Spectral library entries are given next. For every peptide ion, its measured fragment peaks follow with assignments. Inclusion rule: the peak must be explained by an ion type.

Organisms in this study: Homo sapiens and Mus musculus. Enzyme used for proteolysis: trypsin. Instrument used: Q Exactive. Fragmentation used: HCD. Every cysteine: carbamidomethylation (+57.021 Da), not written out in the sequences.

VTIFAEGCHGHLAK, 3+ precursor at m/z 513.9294
110.071	100	imm(H)
120.081	80	imm(F)
129.102	39	y1-H2O
130.087	30	y1-NH3
147.113	59	y1
173.128	60	a2
183.114	19	b2-H2O
201.123	54	b2
218.150	28	y2
296.197	17	b3-H2O
331.234	12	y3
440.218	16	y8^2+
495.732	14	y9-H2O^2+
504.737	17	y9^2+
525.312	14	y5
540.258	51	y10^2+
613.792	72	y11^2+
670.334	16	y12^2+
879.423	31	y8
1008.468	20	y9
1079.503	23	y10
1226.568	13	y11
Chance of being right: 0.99

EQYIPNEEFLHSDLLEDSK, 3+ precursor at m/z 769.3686
102.055	12	a1
110.071	14	imm(H)
120.081	27	imm(F)
129.102	33	y1-H2O
130.087	9	y1-NH3
136.076	85	imm(Y)
147.113	27	y1
201.123	10	DL-CO internal
212.103	26	PN internal
229.117	7	DL internal
234.145	42	y2
240.098	56	b2-H2O
241.082	7	b2-NH3
258.109	53	b2
341.146	18	PNE internal
349.172	17	y3
403.161	65	b3-H2O
421.171	30	b3
470.187	16	PNEE internal
478.213	11	y4
488.252	6	YIPN internal
617.255	10	PNEEF internal
704.386	9	y6
838.394	7	y14^2+
877.914	7	y15-H2O^2+
878.416	15	y15-NH3^2+
886.921	100	y15^2+
906.439	18	y8
943.460	10	y16^2+
1043.499	22	y9
1156.589	10	y10
1303.661	9	y11
Chance of being right: 0.99